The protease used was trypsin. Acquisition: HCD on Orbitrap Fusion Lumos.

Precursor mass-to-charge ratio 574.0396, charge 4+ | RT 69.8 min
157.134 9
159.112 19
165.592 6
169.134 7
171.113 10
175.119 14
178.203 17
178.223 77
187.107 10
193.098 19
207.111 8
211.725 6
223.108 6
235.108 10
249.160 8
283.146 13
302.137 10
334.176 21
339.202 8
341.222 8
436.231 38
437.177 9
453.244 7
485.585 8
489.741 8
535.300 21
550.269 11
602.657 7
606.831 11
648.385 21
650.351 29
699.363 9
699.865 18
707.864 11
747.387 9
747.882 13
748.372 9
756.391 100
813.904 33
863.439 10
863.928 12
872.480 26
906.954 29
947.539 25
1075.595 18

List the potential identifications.
LGYFSVDPDSHQGK[GG]LVFNR
Confidence in the match: very strong

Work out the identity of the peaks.
y1 = 175.119 | y3 = 436.231 | y4 = 535.300 | y5 = 648.385 | y7 = 947.539 | y8 = 1075.595 | y9++ = 606.831 | y10++ = 650.351 | y11++ = 707.864 | y12++ = 756.391 | y13++ = 813.904 | y14++ = 863.439 | y15++ = 906.954 | b2 = 171.113 | b3 = 334.176 | y12-H2O++ = 747.387 | y12-NH3++ = 747.882 | b5-H2O = 550.269 | int SV-CO = 159.112 | int SV = 187.107 | int FS-CO = 207.111 | int FS = 235.108 | int SVD = 302.137 | int PDSH = 437.177

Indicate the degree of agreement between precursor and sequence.
The calculated m/z equals 574.0395; accordingly, the error equals +0.2 ppm.

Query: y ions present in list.
y1, y3, y4, y5, y7, y8, y9, y10, y11, y12, y13, y14 and y15.

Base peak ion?
The ion observed at m/z 756.391 is y12++. It represents the last 12 residues (PDSHQGKLVFNR), charge 2+.